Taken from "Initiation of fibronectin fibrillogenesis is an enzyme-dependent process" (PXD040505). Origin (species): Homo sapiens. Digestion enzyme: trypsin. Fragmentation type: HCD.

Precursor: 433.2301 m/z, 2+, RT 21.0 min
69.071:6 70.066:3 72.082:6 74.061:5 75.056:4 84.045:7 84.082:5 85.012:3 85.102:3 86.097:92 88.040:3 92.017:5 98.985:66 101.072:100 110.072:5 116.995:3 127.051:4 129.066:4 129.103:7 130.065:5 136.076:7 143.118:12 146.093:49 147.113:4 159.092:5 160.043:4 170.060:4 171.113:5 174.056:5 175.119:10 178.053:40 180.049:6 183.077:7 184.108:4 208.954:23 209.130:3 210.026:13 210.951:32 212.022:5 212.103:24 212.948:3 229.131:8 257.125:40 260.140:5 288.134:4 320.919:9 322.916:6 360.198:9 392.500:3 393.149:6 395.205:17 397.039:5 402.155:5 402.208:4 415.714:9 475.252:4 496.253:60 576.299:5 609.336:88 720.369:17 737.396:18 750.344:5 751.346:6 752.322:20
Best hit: [Carbamidomethyl]-AQITGYR [90%]
Modified residues: carbamidomethylation on the N-terminus | Molecular formula: C37H60N12O12 | Explained intensity: 51% | Backbone bonds with an ion: 5 of 6 | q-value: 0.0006 | Source protein: Fibronectin (FN1, P02751) | Protein positions: 1022-1028 | Neutral mass: 864.446 Da | Stretches of unproven order: G5-Y6
Annotated peaks: immonium T = 74.061; immonium Q-17 = 84.045; immonium L/I = 86.097; a1 = 101.072; b1 = 129.066; immonium Y = 136.076; y1 = 175.119; a2 = 229.131; b2 = 257.125; y6-18^2 = 360.198; y3 = 395.205; y4 = 496.253; y5 = 609.336; y6-17 = 720.369; y6 = 737.396